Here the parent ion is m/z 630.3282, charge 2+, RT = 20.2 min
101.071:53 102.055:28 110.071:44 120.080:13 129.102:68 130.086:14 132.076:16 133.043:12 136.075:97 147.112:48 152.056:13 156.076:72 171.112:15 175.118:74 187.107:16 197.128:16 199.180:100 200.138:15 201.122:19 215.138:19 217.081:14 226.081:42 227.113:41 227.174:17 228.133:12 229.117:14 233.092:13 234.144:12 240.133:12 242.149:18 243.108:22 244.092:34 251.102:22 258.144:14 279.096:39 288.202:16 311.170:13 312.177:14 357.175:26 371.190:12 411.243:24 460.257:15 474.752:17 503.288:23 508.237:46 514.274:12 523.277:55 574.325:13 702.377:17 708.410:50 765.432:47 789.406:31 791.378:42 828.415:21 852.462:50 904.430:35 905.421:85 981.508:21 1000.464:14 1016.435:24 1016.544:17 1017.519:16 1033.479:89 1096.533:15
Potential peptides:
1) LIQNC(cam)GANTIR | confident, 99%
PTMs: carbamidomethylation on C5 | Elemental formula: C51H90N18O17S | Error: -2.7 ppm | Share of listed intensity explained: 31% | Backbone bonds with an ion: 7 of 10 | Specificity: one end was not made by the enzyme
Peak labels:
* 199.180 = a2+
* 1033.479 = y9+
* 905.421 = y8+
* 175.118 = y1+
* 101.071 = immonium Q
* 508.237 = y9-H2O++
* 791.378 = y7+
* 503.288 = y4+
* 243.108 = GAN internal
* 227.174 = b2+
* 288.202 = y2+
* 574.325 = y5+
* 133.043 = immonium C(cam)

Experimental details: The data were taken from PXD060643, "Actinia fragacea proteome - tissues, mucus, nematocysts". In terms of species, the sample is from Actinia fragacea. Experimental condition: extract: SDT buffer protein extract, trypsin digest. Proteins were digested with trypsin. The instrument was Q Exactive HF, and the fragmentation method was HCD.